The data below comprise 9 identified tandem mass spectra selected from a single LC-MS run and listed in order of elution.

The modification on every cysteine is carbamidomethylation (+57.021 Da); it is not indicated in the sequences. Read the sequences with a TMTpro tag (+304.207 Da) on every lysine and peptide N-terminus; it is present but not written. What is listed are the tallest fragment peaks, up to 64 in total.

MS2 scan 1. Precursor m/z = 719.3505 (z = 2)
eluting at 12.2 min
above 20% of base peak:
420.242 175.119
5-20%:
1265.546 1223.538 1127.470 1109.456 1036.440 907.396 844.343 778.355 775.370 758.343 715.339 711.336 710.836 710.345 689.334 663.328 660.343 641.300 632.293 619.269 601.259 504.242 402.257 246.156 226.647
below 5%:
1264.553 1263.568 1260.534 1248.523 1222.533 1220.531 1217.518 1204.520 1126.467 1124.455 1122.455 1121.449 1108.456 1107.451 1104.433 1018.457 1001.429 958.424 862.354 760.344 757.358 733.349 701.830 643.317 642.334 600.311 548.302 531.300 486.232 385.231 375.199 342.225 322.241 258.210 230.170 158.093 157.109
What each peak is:
175.119 → y1
402.257 → y3
531.300 → y4
660.343 → y5
775.370 → y6
1018.457 → y8
420.242 → b1
548.302 → b2
663.328 → b3
778.355 → b4
907.396 → b5
1036.440 → b6
1263.568 → b8
632.293 → b8^2+
157.109 → y1-H2O
158.093 → y1-NH3
385.231 → y3-NH3
642.334 → y5-H2O
643.317 → y5-NH3
757.358 → y6-H2O
758.343 → y6-NH3
1001.429 → y8-NH3
760.344 → b4-H2O
710.345 → p-H2O^2+
710.836 → p-NH3^2+
486.232 → internal EEAR
711.336 → p-NH3^2+ isotope
Best candidate: DQDDEEARR
Assignment confidence: 0.99
Modifications: only the fixed ones
Error: +3.3 ppm
Protein's organism: Rattus norvegicus

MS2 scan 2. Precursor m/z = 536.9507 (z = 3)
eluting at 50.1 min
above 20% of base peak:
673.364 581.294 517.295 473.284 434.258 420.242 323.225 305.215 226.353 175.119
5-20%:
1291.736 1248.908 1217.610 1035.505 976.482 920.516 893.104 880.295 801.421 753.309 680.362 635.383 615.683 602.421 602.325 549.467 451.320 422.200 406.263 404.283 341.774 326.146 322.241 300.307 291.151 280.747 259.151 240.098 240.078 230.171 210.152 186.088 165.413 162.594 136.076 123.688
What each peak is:
175.119 → y1
473.284 → y4
602.325 → y5
673.364 → y6
801.421 → y7
434.258 → b1
581.294 → b2
680.362 → b3
517.295 → b2-CH4SO
406.263 → a1
186.088 → internal GQ
305.215 → whole tag
Best candidate: EM[Oxidation]VQQAELGQR
Assignment confidence: 0.99
Modifications: oxidation on M2
Error: +2.5 ppm
Protein's organism: Rattus norvegicus

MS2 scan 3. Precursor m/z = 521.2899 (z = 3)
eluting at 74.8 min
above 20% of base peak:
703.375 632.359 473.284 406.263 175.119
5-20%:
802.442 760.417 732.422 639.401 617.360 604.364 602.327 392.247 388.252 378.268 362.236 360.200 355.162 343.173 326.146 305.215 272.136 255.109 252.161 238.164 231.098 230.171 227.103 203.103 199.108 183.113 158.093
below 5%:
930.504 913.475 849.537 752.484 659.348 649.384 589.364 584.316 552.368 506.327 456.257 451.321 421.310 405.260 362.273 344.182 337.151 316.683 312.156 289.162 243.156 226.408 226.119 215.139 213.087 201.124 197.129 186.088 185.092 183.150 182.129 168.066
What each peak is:
175.119 → y1
289.162 → y2
360.200 → y3
473.284 → y4
602.327 → y5
703.375 → y6
802.442 → y7
930.504 → y8
406.263 → b1
632.359 → b3
760.417 → b4
158.093 → y1-NH3
272.136 → y2-NH3
343.173 → y3-NH3
456.257 → y4-NH3
584.316 → y5-H2O
913.475 → y8-NH3
378.268 → a1
604.364 → a3
732.422 → a4
183.113 → internal VT-H2O
186.088 → internal AN
199.108 → internal PE-CO
201.124 → internal VT
203.103 → internal TE-CO
213.087 → internal TE-H2O
227.103 → internal PE
231.098 → internal TE
337.151 → internal PEQ-H2O
344.182 → internal TEI
355.162 → internal PEQ
305.215 → whole tag
Best candidate: TPEQVTEIANR
Assignment confidence: 0.99
Modifications: only the fixed ones
Error: +3.0 ppm
Protein's organism: Rattus norvegicus

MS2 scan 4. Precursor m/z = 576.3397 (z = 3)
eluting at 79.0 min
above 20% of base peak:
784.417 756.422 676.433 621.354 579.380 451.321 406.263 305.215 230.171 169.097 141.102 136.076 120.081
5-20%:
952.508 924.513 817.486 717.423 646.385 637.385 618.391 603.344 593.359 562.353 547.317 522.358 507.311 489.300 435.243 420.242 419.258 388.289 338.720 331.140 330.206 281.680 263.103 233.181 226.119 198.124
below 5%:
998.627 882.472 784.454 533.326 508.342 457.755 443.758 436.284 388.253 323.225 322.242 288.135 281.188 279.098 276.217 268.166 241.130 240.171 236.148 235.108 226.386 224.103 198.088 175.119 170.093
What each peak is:
451.321 → y1
579.380 → y2
676.433 → y3
338.720 → y3^2+
388.253 → y4^2+
406.263 → b1
507.311 → b2
621.354 → b3
784.417 → b4
952.508 → b6
562.353 → y2-NH3
281.680 → y2-NH3^2+
330.206 → y3-NH3^2+
489.300 → b2-H2O
603.344 → b3-H2O
593.359 → a3
756.422 → a4
924.513 → a6
141.102 → internal PA-CO
169.097 → internal PA
198.124 → internal PQ-CO
226.119 → internal PQ
268.166 → internal PAV
136.076 → imm(Y)
305.215 → whole tag
Best candidate: TTNYPAVPQK
Assignment confidence: 0.99
Modifications: only the fixed ones
Error: +3.6 ppm

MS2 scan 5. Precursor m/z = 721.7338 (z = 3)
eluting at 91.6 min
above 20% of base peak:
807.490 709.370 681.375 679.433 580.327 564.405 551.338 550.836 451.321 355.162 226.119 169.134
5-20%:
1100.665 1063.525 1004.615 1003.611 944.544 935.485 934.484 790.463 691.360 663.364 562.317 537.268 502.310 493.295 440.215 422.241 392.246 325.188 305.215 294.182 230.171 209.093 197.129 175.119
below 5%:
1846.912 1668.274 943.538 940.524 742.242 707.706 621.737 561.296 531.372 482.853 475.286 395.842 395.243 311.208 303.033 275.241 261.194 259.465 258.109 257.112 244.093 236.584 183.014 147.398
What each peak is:
451.321 → y1
564.405 → y2
679.433 → y3
807.490 → y4
1003.611 → y6
502.310 → y6^2+
1100.665 → y7
550.836 → y7^2+
392.246 → b1
493.295 → b2
580.327 → b3
709.370 → b4
934.484 → b6
1063.525 → b7
790.463 → y4-NH3
395.243 → y4-H2O^2+
475.286 → b2-H2O
562.317 → b3-H2O
691.360 → b4-H2O
681.375 → a4
169.134 → internal PV-CO
197.129 → internal PV
226.119 → internal PQ
244.093 → internal QD
258.109 → internal QE
294.182 → internal PPV
325.188 → internal PVQ
355.162 → internal EPQ
422.241 → internal PPVQ
440.215 → internal PVQD
537.268 → internal PPVQD
305.215 → whole tag
551.338 → y7^2+ isotope
935.485 → b6 isotope
1004.615 → y6 isotope
Best candidate: STSEPQEPPVQDLK
Assignment confidence: 0.99
Modifications: only the fixed ones
Error: +3.7 ppm
Protein's organism: Rattus norvegicus

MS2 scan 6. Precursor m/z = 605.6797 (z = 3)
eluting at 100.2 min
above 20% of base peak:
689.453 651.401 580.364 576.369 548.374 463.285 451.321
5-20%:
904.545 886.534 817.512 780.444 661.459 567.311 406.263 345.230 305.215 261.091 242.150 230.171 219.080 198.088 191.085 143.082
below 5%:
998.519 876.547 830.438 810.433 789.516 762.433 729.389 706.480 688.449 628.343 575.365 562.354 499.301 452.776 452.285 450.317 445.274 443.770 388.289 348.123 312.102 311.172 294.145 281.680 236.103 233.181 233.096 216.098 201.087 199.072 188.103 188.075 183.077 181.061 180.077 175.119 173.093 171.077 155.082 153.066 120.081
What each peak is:
451.321 → y1
580.364 → y2
651.401 → y3
780.444 → y4
998.519 → y6
406.263 → b1
463.285 → b2
576.369 → b3
689.453 → b4
817.512 → b5
904.545 → b6
562.354 → y2-H2O
281.680 → y2-H2O^2+
762.433 → y4-H2O
445.274 → b2-H2O
886.534 → b6-H2O
548.374 → a3
661.459 → a4
789.516 → a5
876.547 → a6
173.093 → internal EA-CO
183.077 → internal EA-H2O
188.103 → internal QS-CO
191.085 → internal SM-CO
198.088 → internal QS-H2O
201.087 → internal EA
216.098 → internal QS
219.080 → internal SM
233.096 → internal ME-CO
242.150 → internal LQ
261.091 → internal ME
348.123 → internal SME
305.215 → whole tag
Best candidate: TGLLQSMEAEK
Assignment confidence: 0.99
Modifications: only the fixed ones
Error: +3.7 ppm
Protein's organism: Rattus norvegicus

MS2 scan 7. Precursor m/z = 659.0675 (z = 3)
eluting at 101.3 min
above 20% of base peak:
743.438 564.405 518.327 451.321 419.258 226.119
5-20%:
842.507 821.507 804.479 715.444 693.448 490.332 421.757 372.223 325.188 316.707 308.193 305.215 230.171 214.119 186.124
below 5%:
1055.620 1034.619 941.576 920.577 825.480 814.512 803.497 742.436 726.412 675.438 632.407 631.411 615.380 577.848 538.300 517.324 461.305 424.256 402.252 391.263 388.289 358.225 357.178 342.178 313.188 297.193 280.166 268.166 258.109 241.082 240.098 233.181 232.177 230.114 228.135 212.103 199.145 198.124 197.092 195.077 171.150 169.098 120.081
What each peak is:
451.321 → y1
564.405 → y2
693.448 → y3
821.507 → y4
920.577 → y5
1034.619 → y6
419.258 → b1
518.327 → b2
615.380 → b3
743.438 → b4
842.507 → b5
941.576 → b6
1055.620 → b7
675.438 → y3-H2O
803.497 → y4-H2O
804.479 → y4-NH3
402.252 → y4-H2O^2+
726.412 → b4-NH3
825.480 → b5-NH3
391.263 → a1
490.332 → a2
715.444 → a4
814.512 → a5
171.150 → internal VV-CO
186.124 → internal VN-CO
198.124 → internal PQ-CO
199.145 → internal VV
214.119 → internal VN
226.119 → internal PQ
228.135 → internal QV
230.114 → internal QE-CO
240.098 → internal QE-H2O
258.109 → internal QE
313.188 → internal VVN
325.188 → internal VPQ
342.178 → internal NVQ
357.178 → internal VQE
424.256 → internal VPQV
538.300 → internal PQVVN
305.215 → whole tag
Best candidate: NVPQVVNVQELK
Assignment confidence: 0.99
Modifications: only the fixed ones
Error: +2.4 ppm
Protein's organism: Rattus norvegicus

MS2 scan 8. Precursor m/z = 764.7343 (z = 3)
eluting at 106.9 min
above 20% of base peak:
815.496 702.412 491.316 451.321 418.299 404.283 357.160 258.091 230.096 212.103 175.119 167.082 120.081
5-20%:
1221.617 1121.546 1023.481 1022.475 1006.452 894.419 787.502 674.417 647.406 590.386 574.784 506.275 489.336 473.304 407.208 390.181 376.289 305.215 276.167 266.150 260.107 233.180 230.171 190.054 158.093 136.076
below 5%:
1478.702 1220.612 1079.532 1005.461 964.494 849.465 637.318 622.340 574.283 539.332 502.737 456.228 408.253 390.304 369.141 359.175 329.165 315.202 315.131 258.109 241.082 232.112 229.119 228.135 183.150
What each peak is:
175.119 → y1
276.167 → y2
407.208 → y3
506.275 → y4
637.318 → y5
894.419 → y8
1022.475 → y9
1121.546 → y10
1220.612 → y11
404.283 → b1
491.316 → b2
702.412 → b4
815.496 → b5
158.093 → y1-NH3
390.181 → y3-NH3
502.737 → y9-H2O^2+
473.304 → b2-H2O
376.289 → a1
674.417 → a4
787.502 → a5
212.103 → internal PN
228.135 → internal NL
230.096 → internal PC-CO
232.112 → internal CV-CO
258.091 → internal PC
258.109 → internal QE
260.107 → internal CV
315.131 → internal QEG
357.160 → internal PCV
359.175 → internal CVV
456.228 → internal PCVV
305.215 → whole tag
1023.481 → y9 isotope
Best candidate: VSPNLPCVVQEGAMVMTR
Assignment confidence: 0.99
Modifications: only the fixed ones
Error: +2.2 ppm
Protein's organism: Rattus norvegicus

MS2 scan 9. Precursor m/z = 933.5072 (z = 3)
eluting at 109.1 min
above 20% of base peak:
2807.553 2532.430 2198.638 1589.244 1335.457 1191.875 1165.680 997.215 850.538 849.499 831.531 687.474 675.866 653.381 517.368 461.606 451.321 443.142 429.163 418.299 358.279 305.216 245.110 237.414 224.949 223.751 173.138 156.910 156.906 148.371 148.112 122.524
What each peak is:
451.321 → y1
653.381 → y3
849.499 → y5
418.299 → b1
517.368 → b2
687.474 → b4
850.538 → b5
1165.680 → b8
429.163 → internal DPSE
305.216 → whole tag
Best candidate: LVLGYLSDPSEDIQDPVSDK
Assignment confidence: 0.90
Modifications: only the fixed ones
Error: +4.1 ppm
Protein's organism: Rattus norvegicus

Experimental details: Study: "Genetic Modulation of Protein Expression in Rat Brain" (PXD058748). The sample comes from Rattus norvegicus. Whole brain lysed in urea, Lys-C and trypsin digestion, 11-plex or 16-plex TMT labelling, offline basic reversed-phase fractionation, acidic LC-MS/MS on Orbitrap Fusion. Experimental condition: material: whole brain. The proteins underwent trypsin digestion. Acquisition: HCD on Orbitrap Fusion.